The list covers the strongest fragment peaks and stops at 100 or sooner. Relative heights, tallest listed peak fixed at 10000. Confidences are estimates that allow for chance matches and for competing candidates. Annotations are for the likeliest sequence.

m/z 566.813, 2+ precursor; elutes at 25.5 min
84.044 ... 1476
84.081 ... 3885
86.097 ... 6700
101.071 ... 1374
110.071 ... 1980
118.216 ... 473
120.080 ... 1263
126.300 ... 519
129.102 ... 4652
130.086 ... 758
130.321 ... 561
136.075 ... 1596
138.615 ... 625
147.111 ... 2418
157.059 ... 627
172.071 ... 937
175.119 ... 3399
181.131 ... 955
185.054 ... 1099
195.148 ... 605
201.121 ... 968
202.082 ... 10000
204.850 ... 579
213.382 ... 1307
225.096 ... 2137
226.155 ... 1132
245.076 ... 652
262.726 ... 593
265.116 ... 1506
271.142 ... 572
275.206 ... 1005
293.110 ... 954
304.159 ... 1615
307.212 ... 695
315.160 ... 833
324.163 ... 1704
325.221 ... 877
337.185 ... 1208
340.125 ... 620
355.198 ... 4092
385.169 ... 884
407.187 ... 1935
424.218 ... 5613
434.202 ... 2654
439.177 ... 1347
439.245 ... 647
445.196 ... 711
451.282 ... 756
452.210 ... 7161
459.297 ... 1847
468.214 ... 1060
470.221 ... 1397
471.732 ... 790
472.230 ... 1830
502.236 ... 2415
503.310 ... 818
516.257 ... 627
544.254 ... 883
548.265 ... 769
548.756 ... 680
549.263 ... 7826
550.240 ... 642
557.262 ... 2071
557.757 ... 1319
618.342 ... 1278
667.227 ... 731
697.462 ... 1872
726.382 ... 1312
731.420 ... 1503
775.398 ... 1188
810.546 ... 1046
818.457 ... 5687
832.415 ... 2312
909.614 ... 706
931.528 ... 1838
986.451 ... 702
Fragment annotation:
y1 +K 147.111
y2 +K 275.206
y4 +EV 503.310
y5 +D 618.342
y6 +I 731.420
y7 +S 818.457
y8 +I 931.528
b2 +SN 202.082
b3 +I 315.160
y1-H2O 129.102
y1-NH3 130.086
b2-NH3 185.054
b4-NH3 385.169
E-H2O immonium 84.044
K-NH3 immonium 84.081
L/I immonium 86.097
Match: SNISIDEVKK, probability 99%
Modified residues: none | Chemical formula: C48H85N13O18 | Theoretical neutral mass: 1131.6136 Da | Explained intensity: 33% | Cleavages seen: 7 of 9 | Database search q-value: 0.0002 | Residues the ladder does not order: S1-N2, E7-V8

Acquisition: The sample derives from Maribacter sp. MAR_2009_72. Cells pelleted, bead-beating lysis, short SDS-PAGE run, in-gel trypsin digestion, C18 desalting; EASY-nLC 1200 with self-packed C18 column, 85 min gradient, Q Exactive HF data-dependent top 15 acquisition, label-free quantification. Sample details: strain: MAR_2009_72 (DSM 29384); material: cells; medium: HaHa_100V with 0.3 g/L casamino acids; treatment: galactose; dose: 2 g/L; time: harvest at OD600 0.25. Proteins were cut into peptides with trypsin. MS instrument: Q Exactive HF | fragmentation: HCD.